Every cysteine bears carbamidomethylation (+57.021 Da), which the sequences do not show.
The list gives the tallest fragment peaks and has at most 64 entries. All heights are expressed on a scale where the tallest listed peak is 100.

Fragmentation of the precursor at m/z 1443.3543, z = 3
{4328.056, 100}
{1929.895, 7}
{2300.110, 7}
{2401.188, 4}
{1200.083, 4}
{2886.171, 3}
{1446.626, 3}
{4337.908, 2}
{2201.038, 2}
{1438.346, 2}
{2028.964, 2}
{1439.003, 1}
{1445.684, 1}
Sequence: ATGSSLDQELQLDHSSM[Oxidation]GLTIVVPWSLPEDLLEDM[Oxidation]SEPR
Est. probability: 60%
Close rivals: something unlisted [40%]
Assigned peaks: 1446.626 -> y12, 1929.895 -> y16, 2028.964 -> y17, 2201.038 -> b21, 2300.110 -> b22, 1200.083 -> b23 2+, 4328.056 -> p

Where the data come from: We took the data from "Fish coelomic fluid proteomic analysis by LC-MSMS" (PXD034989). The protease here was trypsin. Measured on timsTOF Pro.